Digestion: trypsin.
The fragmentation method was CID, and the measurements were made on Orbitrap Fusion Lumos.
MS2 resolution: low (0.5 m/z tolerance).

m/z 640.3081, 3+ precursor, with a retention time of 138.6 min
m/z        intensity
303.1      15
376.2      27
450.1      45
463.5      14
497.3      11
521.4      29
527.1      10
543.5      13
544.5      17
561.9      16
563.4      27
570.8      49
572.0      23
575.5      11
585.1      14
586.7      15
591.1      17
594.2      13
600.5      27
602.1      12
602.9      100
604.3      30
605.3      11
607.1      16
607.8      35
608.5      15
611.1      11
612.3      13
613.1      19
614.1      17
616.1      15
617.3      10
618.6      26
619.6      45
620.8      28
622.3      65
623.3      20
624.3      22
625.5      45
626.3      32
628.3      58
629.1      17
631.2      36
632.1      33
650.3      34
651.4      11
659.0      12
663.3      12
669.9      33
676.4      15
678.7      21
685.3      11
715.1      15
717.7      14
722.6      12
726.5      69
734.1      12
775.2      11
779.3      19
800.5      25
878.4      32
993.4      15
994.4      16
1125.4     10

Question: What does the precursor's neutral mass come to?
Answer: Evaluating 3 × (m/z − 1.00728) gives 1917.902 Da.

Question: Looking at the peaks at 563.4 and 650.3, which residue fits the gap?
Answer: The spacing of 86.9 matches serine (S), whose residue mass is 87.0.

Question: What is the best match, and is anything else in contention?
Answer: [TMT6plex]-LQEDYDM[Oxidation]ESLFQR
ID confidence: 0.99

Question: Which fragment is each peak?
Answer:
- 303.1: y2
- 450.1: y3
- 497.3: b6++
- 521.4: y8++
- 561.9: b7-H2O++
- 563.4: y4
- 570.8: b7++
- 600.5: b3
- 602.9: y9++
- 650.3: y5
- 651.4: y5 iso1
- 669.9: b9-H2O++
- 678.7: b9++
- 726.5: b10-H2O++
- 779.3: y6
- 878.4: b5
- 993.4: b6

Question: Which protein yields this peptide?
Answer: Leukocyte elastase inhibitor (Serpinb9, O08797), residues 274 to 286.